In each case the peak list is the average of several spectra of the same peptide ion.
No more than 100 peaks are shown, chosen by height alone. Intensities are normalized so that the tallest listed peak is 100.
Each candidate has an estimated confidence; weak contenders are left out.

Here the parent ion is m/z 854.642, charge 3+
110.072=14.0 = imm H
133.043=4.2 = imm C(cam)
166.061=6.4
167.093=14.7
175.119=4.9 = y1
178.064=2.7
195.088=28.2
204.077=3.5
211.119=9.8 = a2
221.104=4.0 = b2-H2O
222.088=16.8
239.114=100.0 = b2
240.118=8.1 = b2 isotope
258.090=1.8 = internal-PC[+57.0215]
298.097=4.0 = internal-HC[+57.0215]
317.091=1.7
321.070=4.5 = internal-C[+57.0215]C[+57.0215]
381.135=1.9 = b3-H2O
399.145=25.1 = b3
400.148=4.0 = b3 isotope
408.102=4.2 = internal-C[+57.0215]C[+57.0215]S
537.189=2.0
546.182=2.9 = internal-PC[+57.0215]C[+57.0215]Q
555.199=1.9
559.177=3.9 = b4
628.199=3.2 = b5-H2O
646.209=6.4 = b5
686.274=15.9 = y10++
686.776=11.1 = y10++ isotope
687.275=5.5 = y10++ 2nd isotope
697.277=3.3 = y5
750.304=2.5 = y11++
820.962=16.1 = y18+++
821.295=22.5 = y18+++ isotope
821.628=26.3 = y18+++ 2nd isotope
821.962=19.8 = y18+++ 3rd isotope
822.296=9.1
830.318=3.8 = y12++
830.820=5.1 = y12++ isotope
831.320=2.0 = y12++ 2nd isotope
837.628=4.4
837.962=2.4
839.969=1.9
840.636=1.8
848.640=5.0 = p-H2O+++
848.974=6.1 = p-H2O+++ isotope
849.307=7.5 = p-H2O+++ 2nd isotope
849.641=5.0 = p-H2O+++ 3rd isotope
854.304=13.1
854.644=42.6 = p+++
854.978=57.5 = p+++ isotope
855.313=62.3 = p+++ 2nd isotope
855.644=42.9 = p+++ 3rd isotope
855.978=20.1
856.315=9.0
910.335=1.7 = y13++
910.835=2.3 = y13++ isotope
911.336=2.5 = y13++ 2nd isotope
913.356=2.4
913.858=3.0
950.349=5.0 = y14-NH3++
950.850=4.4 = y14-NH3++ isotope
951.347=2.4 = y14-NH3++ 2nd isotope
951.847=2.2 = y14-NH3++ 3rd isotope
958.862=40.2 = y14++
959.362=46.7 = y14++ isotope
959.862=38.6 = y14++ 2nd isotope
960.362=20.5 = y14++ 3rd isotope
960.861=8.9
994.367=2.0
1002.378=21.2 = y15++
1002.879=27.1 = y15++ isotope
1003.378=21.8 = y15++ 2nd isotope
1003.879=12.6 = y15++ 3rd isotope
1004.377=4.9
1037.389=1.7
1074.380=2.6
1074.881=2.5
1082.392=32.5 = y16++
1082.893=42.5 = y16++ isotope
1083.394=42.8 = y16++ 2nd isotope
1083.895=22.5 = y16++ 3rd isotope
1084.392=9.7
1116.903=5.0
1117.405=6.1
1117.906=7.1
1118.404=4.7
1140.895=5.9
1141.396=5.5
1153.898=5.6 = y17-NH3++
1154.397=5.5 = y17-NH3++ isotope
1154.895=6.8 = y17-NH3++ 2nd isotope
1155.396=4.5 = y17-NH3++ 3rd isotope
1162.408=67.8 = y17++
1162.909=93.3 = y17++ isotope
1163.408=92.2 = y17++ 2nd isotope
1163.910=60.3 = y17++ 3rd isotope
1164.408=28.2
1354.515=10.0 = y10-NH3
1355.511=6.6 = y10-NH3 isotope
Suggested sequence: THC[+57.0215]C[+57.0215]SPC[+57.0215]C[+57.0215]QPTC[+57.0215]C[+57.0215]RTTC[+57.0215]C[+57.0215]R
Probability: 99%
Runners-up: none found
Modifications: carbamidomethylation on C3, carbamidomethylation on C4, carbamidomethylation on C7, carbamidomethylation on C8, carbamidomethylation on C12, carbamidomethylation on C13, carbamidomethylation on C17 and carbamidomethylation on C18; Cleavages seen: 11 of 18; Order not shown by the fragments: P10-R14, T15-C18

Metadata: Species of origin: Homo sapiens. Ion dissociation was performed by HCD.